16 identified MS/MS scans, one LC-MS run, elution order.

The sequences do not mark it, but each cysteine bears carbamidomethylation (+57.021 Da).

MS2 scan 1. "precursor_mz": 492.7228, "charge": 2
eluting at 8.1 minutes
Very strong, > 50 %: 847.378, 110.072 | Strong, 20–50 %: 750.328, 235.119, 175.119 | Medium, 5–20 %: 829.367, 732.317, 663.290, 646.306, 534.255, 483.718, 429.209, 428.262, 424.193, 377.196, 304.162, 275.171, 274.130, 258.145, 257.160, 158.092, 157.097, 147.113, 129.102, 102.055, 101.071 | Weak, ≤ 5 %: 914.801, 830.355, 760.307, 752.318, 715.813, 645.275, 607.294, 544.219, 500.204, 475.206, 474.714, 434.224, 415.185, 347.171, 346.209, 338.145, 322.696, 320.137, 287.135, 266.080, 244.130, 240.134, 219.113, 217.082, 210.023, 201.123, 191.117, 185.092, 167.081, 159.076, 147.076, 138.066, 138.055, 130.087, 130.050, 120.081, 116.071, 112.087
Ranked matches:
* HPSETEER: almost certain
Peak assignments: 102.055 [imm. E]; 110.072 [imm. H]; 112.087 [imm. R-NH3]; 157.097 [PS-CO internal]; 158.092 [y1-NH3]; 167.081 [PS-H2O internal]; 175.119 [y1]; 185.092 [PS internal]; 217.082 [SE internal]; 235.119 [b2]; 287.135 [y2-NH3]; 304.162 [y2]; 415.185 [PSET internal]; 424.193 [y7²⁺]; 483.718 [parent-H2O²⁺]; 534.255 [y4]; 663.290 [y5]; 732.317 [y6-H2O]; 750.328 [y6]; 829.367 [y7-H2O]; 830.355 [y7-NH3]; 847.378 [y7]

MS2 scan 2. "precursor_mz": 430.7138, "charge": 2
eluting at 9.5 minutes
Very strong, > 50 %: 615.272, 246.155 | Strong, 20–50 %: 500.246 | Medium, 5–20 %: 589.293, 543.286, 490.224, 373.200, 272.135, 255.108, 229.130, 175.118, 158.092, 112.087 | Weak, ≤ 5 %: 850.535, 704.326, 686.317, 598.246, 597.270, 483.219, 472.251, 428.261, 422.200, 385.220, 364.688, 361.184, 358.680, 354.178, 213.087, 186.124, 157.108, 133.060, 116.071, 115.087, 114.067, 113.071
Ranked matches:
* DRVEDAR: almost certain
Peak assignments: 112.087 [imm. R-NH3]; 157.108 [y1-H2O]; 158.092 [y1-NH3]; 175.118 [y1]; 229.130 [y2-NH3]; 246.155 [y2]; 255.108 [b2-NH3]; 272.135 [b2]; 354.178 [b3-NH3]; 361.184 [y3]; 364.688 [y6-NH3²⁺]; 373.200 [y6²⁺]; 385.220 [RVE internal]; 422.200 [parent-NH3²⁺]; 472.251 [a4]; 483.219 [b4-NH3]; 490.224 [y4]; 500.246 [b4]; 589.293 [y5]; 598.246 [b5-NH3]; 615.272 [b5]

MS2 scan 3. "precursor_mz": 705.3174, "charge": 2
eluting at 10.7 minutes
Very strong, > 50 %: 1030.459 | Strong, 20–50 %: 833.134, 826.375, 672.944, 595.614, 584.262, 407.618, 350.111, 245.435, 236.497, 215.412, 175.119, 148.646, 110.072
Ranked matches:
* GANHGFHNDSTPR: highly likely
Peak assignments: 110.072 [imm. H]; 175.119 [y1]; 584.262 [b6]; 826.375 [y7]; 1030.459 [y9]

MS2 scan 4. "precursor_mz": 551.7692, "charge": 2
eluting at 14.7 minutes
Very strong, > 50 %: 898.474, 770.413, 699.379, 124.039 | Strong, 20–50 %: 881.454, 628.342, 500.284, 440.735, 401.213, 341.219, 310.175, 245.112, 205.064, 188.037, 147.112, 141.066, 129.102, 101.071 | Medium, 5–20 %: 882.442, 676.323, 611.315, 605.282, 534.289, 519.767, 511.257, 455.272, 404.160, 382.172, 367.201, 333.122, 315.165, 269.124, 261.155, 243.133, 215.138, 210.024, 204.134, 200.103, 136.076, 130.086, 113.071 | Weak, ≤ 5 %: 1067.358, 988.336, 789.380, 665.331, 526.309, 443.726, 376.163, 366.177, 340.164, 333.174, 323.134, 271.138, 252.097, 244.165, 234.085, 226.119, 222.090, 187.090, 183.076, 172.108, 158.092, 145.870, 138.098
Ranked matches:
* GM[+15.9949]QAAQVRPE: almost certain
Peak assignments: 101.071 [imm. Q]; 141.066 [b2-CH4SO]; 172.108 [QA-CO internal]; 200.103 [QA internal]; 205.064 [b2]; 245.112 [y2]; 269.124 [b3-CH4SO]; 271.138 [QAA internal]; 333.122 [b3]; 340.164 [b4-CH4SO]; 376.163 [a4]; 401.213 [y3]; 404.160 [b4]; 440.735 [y8-H2O²⁺]; 455.272 [AQVR internal]; 500.284 [y4]; 519.767 [parent-CH4SO²⁺]; 611.315 [y5-NH3]; 628.342 [y5]; 699.379 [y6]; 770.413 [y7]; 881.454 [y8-NH3]; 898.474 [y8]

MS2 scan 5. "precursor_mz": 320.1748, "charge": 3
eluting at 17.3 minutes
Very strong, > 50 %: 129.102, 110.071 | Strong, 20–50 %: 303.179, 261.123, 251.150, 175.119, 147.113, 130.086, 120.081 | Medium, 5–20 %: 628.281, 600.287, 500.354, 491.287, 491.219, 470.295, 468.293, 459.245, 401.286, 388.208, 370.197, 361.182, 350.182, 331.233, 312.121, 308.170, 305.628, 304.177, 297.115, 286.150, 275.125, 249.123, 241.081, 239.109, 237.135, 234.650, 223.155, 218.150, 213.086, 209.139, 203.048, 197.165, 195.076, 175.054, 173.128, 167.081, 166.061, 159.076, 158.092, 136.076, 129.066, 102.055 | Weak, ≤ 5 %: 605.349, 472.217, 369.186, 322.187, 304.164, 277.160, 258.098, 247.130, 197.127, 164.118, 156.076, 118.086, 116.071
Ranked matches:
* [-17.0265]-QEIHHLAK: almost certain
Peak assignments: 102.055 [imm. E]; 110.071 [imm. H]; 129.102 [y1-H2O]; 130.086 [y1-NH3]; 147.113 [y1]; 213.086 [a2]; 218.150 [y2]; 234.650 [y4²⁺]; 241.081 [b2]; 303.179 [y5²⁺]; 322.187 [HLA internal]; 331.233 [y3]; 388.208 [IHH internal]; 459.245 [HHLA internal]; 468.293 [y4]; 491.219 [b4]; 600.287 [a5]; 605.349 [y5]; 628.281 [b5]

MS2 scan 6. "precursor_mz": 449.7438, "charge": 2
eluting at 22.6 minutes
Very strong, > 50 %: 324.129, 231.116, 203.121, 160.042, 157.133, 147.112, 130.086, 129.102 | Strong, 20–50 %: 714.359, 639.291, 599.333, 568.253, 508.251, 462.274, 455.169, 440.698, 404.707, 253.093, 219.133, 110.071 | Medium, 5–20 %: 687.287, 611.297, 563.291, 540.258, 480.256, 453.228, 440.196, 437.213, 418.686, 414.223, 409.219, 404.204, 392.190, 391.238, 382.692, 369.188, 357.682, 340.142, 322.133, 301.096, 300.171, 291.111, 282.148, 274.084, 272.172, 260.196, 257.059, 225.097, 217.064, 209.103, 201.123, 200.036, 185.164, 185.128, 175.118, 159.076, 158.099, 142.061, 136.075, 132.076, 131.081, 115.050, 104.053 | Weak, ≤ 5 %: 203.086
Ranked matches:
* ALDHAMIK: almost certain
Peak assignments: 104.053 [imm. M]; 110.071 [imm. H]; 129.102 [y1-H2O]; 130.086 [y1-NH3]; 147.112 [y1]; 157.133 [a2]; 185.128 [b2]; 260.196 [y2]; 300.171 [y5²⁺]; 324.129 [DHA internal]; 340.142 [HAM internal]; 357.682 [y6²⁺]; 391.238 [y3]; 409.219 [a4]; 414.223 [y7²⁺]; 437.213 [b4]; 453.228 [HAMI internal]; 455.169 [DHAM internal]; 462.274 [y4]; 480.256 [a5]; 508.251 [b5]; 599.333 [y5]; 611.297 [a6]; 639.291 [b6]; 714.359 [y6]

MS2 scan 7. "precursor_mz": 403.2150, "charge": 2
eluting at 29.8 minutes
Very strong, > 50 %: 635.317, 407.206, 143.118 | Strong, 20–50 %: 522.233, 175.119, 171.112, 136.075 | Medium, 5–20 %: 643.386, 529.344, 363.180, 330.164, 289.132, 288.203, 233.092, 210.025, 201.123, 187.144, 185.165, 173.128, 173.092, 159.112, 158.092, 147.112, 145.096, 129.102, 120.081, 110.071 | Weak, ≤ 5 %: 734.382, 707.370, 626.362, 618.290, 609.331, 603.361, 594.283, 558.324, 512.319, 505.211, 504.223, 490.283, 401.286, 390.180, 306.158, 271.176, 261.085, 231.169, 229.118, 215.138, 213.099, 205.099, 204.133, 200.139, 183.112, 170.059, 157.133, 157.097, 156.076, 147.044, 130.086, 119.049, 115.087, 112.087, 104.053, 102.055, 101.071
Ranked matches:
* AVLDTMR: almost certain
Peak assignments: 104.053 [imm. M]; 112.087 [imm. R-NH3]; 143.118 [a2]; 158.092 [y1-NH3]; 171.112 [b2]; 175.119 [y1]; 201.123 [LD-CO internal]; 229.118 [LD internal]; 289.132 [y2-NH3]; 306.158 [y2]; 330.164 [LDT internal]; 390.180 [y3-NH3]; 407.206 [y3]; 504.223 [y4-H2O]; 505.211 [y4-NH3]; 522.233 [y4]; 618.290 [y5-NH3]; 635.317 [y5]; 734.382 [y6]

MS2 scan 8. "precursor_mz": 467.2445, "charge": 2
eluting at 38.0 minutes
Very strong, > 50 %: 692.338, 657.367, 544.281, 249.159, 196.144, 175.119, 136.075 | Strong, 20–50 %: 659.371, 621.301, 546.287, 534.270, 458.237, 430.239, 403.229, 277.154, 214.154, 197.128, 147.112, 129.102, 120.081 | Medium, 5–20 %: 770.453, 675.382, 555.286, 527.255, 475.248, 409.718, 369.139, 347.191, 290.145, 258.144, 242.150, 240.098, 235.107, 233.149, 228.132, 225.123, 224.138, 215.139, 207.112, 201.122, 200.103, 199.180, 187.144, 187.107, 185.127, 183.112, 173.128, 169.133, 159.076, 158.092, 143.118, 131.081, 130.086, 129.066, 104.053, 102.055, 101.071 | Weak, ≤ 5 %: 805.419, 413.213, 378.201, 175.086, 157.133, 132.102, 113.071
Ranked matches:
* QIASMLDR: almost certain
Peak assignments: 101.071 [a1]; 104.053 [imm. M]; 158.092 [y1-NH3]; 175.119 [y1]; 214.154 [a2]; 224.138 [b2-H2O]; 225.123 [b2-NH3]; 242.150 [b2]; 290.145 [y2]; 403.229 [y3]; 458.237 [parent-H2O²⁺]; 534.270 [y4]; 621.301 [y5]; 692.338 [y6]; 805.419 [y7]

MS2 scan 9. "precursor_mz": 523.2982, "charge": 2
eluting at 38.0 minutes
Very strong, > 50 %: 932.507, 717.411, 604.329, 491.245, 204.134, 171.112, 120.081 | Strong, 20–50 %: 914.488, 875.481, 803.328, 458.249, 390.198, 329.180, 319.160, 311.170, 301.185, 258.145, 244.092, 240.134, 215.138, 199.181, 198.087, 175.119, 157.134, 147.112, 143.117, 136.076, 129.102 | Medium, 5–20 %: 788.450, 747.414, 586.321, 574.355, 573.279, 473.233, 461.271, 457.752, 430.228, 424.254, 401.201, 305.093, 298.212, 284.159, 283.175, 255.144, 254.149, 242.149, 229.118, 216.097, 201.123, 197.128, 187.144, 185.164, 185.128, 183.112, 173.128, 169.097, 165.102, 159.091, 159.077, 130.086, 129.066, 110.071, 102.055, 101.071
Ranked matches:
* IGSALLTADGK: almost certain
Peak assignments: 129.102 [y1-H2O]; 130.086 [y1-NH3]; 143.117 [a2]; 147.112 [y1]; 157.134 [AL-CO internal]; 159.077 [SA internal]; 171.112 [b2]; 185.128 [AL internal]; 187.144 [LT-CO internal]; 197.128 [LT-H2O internal]; 198.087 [GSA-H2O internal]; 204.134 [y2]; 215.138 [LT internal]; 216.097 [GSA internal]; 240.134 [b3-H2O]; 244.092 [ADG internal]; 258.145 [b3]; 298.212 [ALL internal]; 301.185 [a4]; 311.170 [b4-H2O]; 319.160 [y3]; 329.180 [b4]; 390.198 [y4]; 401.201 [LTAD internal]; 424.254 [b5-H2O]; 457.752 [y10-H2O²⁺]; 473.233 [y5-H2O]; 491.245 [y5]; 586.321 [y6-H2O]; 604.329 [y6]; 717.411 [y7]; 788.450 [y8]; 875.481 [y9]; 914.488 [y10-H2O]; 932.507 [y10]

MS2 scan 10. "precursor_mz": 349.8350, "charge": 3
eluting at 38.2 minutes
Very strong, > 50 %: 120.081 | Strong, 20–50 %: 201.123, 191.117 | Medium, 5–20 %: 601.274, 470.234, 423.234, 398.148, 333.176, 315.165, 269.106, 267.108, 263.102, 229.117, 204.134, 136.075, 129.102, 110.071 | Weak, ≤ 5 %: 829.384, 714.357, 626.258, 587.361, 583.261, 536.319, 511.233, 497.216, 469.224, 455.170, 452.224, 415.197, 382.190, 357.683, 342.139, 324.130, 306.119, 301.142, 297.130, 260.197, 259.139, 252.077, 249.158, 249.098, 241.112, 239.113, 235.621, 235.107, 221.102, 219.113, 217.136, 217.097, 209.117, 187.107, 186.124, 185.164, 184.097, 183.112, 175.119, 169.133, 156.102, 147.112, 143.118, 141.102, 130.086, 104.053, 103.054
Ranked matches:
* AFDLMHEGK: almost certain
Peak assignments: 104.053 [imm. M]; 110.071 [imm. H]; 120.081 [imm. F]; 129.102 [y1-H2O]; 130.086 [y1-NH3]; 147.112 [y1]; 186.124 [y2-H2O]; 187.107 [y2-NH3]; 191.117 [a2]; 201.123 [DL-CO internal]; 204.134 [y2]; 219.113 [b2]; 229.117 [DL internal]; 235.107 [FD-CO internal]; 235.621 [y4²⁺]; 239.113 [HE-CO internal]; 241.112 [MH-CO internal]; 249.098 [HE-H2O internal]; 263.102 [FD internal]; 267.108 [HE internal]; 269.106 [MH internal]; 301.142 [y5²⁺]; 306.119 [HEG-H2O internal]; 315.165 [y3-H2O]; 324.130 [HEG internal]; 333.176 [y3]; 357.683 [y6²⁺]; 382.190 [LMH internal]; 398.148 [MHE internal]; 415.197 [y7²⁺]; 452.224 [y4-H2O]; 455.170 [MHEG internal]; 470.234 [y4]; 497.216 [DLMH internal]; 511.233 [LMHE internal]; 583.261 [y5-H2O]; 601.274 [y5]; 714.357 [y6]; 829.384 [y7]

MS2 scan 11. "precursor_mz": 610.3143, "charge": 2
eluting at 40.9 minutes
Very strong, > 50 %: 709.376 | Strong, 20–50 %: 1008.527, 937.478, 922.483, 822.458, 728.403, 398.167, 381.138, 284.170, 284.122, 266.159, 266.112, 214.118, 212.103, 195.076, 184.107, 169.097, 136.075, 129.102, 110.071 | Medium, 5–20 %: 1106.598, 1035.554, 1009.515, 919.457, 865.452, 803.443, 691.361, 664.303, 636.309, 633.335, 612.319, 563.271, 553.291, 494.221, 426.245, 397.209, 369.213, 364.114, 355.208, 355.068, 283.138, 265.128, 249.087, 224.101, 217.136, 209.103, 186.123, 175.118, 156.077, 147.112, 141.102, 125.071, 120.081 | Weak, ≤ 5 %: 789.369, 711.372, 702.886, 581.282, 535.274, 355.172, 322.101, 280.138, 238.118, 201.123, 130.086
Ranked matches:
* NPADLPWAAHK: almost certain
Peak assignments: 110.071 [imm. H]; 129.102 [y1-H2O]; 130.086 [y1-NH3]; 141.102 [PA-CO internal]; 147.112 [y1]; 169.097 [PA internal]; 184.107 [a2]; 195.076 [b2-NH3]; 209.103 [AH internal]; 212.103 [b2]; 265.128 [b3-H2O]; 266.112 [b3-NH3]; 266.159 [y2-H2O]; 280.138 [AAH internal]; 283.138 [b3]; 284.122 [PAD internal]; 284.170 [y2]; 355.208 [y3]; 381.138 [b4-NH3]; 397.209 [PADL internal]; 398.167 [b4]; 426.245 [y4]; 494.221 [b5-NH3]; 553.291 [y10²⁺]; 563.271 [PWAAH internal]; 612.319 [y5]; 709.376 [y6]; 822.458 [y7]; 937.478 [y8]; 1008.527 [y9]

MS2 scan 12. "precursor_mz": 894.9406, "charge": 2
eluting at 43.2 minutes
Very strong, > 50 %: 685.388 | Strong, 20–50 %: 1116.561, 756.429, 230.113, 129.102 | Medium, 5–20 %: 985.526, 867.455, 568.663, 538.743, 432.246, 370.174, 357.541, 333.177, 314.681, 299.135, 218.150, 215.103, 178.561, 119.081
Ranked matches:
* TQSAADVMTQAPGVVDAK: highly likely
Peak assignments: 129.102 [y1-H2O]; 215.103 [DV internal]; 218.150 [y2]; 230.113 [b2]; 299.135 [b3-H2O]; 333.177 [y3]; 370.174 [b4-H2O]; 432.246 [y4]; 685.388 [y7]; 756.429 [y8]; 867.455 [y9-NH3]; 985.526 [y10]; 1116.561 [y11]

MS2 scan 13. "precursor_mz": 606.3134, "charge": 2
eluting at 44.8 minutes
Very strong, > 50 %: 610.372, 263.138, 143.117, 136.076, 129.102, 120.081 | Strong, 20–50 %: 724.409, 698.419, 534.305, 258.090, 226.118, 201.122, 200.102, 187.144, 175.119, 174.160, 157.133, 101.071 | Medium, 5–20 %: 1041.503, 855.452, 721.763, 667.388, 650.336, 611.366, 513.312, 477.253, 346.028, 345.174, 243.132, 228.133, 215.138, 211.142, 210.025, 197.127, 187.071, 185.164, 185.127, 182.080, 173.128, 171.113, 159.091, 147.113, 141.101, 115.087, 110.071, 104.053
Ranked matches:
* GLGEMNPPQLR: almost certain
Peak assignments: 101.071 [imm. Q]; 104.053 [imm. M]; 143.117 [a2]; 171.113 [b2]; 175.119 [y1]; 228.133 [b3]; 513.312 [y4]; 610.372 [y5]; 724.409 [y6]; 855.452 [y7]; 1041.503 [y9]

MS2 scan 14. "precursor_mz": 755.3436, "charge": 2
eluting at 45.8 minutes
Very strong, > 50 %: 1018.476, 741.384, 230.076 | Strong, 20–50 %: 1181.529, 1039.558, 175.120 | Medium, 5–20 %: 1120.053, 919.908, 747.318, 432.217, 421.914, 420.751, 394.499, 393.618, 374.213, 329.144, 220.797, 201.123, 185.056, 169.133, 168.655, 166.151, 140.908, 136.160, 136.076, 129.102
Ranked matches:
* DNVYGTLEEDAQR: almost certain
Peak assignments: 136.076 [imm. Y]; 175.120 [y1]; 230.076 [b2]; 329.144 [b3]; 374.213 [y3]; 747.318 [y6]; 1018.476 [y9]; 1181.529 [y10]

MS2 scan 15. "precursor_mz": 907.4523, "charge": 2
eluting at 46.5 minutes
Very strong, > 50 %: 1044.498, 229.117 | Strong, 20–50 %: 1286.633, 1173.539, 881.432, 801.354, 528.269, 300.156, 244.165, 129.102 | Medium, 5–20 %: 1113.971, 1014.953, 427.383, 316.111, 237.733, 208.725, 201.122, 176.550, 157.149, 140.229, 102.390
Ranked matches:
* VEADLLEYGSVEQHPK: highly likely
Peak assignments: 129.102 [y1-H2O]; 201.122 [a2]; 229.117 [b2]; 244.165 [y2]; 300.156 [b3]; 316.111 [EAD internal]; 528.269 [b5]; 881.432 [y8]; 1044.498 [y9]; 1173.539 [y10]; 1286.633 [y11]

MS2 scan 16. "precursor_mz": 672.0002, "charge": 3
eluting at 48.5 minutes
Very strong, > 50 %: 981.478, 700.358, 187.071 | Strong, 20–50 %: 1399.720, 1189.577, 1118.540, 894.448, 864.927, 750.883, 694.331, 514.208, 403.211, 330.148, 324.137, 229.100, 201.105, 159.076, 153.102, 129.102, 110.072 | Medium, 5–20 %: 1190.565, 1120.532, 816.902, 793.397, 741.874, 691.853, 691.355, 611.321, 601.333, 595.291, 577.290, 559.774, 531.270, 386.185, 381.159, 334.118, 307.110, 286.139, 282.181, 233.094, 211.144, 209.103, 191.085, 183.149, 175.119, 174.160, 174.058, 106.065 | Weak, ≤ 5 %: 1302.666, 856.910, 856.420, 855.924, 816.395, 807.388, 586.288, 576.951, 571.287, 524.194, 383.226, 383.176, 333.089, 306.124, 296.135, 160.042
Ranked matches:
* DAVPMTPIAHSTVYQPMR: almost certain
Peak assignments: 110.072 [imm. H]; 159.076 [a2]; 175.119 [y1]; 183.149 [PI-CO internal]; 187.071 [b2]; 201.105 [PM-CO internal]; 209.103 [AH internal]; 211.144 [PI internal]; 229.100 [PM internal]; 233.094 [MT internal]; 282.181 [PIA internal]; 286.139 [b3]; 296.135 [AHS internal]; 330.148 [PMT internal]; 383.226 [TPIA internal]; 386.185 [y3-NH3]; 403.211 [y3]; 531.270 [y4]; 559.774 [y9²⁺]; 586.288 [y10-H2O²⁺]; 595.291 [y10²⁺]; 611.321 [PMTPIA internal]; 691.355 [y12-H2O²⁺]; 691.853 [y12-NH3²⁺]; 694.331 [y5]; 700.358 [y12²⁺]; 741.874 [y13-H2O²⁺]; 750.883 [y13²⁺]; 793.397 [y6]; 807.388 [y14-H2O²⁺]; 816.395 [y14²⁺]; 855.924 [y15-H2O²⁺]; 856.420 [y15-NH3²⁺]; 864.927 [y15²⁺]; 894.448 [y7]; 981.478 [y8]; 1118.540 [y9]; 1120.532 [b11]; 1189.577 [y10]; 1302.666 [y11]; 1399.720 [y12]

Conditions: The peptides come from proteins digested with trypsin. The instrument was Q Exactive.